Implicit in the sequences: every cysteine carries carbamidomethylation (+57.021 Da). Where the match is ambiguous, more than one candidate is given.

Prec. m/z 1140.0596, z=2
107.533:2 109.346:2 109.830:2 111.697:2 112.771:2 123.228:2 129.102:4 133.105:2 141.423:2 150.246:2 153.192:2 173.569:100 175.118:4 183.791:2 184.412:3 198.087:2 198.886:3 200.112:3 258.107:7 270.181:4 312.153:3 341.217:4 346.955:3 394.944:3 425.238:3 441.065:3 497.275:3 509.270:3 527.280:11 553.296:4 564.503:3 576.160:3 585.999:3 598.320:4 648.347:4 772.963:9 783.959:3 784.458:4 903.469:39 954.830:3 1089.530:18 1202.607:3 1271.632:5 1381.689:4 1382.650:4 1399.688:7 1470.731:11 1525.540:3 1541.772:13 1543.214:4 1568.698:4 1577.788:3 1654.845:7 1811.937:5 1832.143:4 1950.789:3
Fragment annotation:
175.118  y1+
258.107  b3+
270.181  internal IGV
341.217  internal AIGV
497.275  internal PGTQL
509.270  b6-H2O+
527.280  b6+
598.320  internal PGTQLT
648.347  y5+
903.469  y8+
1089.530  y10+
1202.607  y11+
1271.632  y12-H3PO4+
1399.688  y13-H3PO4+
1470.731  y14-H3PO4+
1541.772  y15-H3PO4+
1568.698  y14+
1654.845  y16-H3PO4+
Hits:
- GEAIGVIAAQS(ph)IGEPGTQLTMR	99%
Mods: phosphorylation on S11
Chemical formula: C93H160N27O35PS
Share of listed intensity explained: 41%

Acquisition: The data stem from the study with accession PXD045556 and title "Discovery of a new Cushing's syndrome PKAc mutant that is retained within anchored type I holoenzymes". Organisms in this study: Escherichia coli and Homo sapiens. Sample details: material: purified recombinant PKA catalytic subunit; genotype: PKAc W196G; method: nano-LC C18, Orbitrap Fusion, HCD DDA.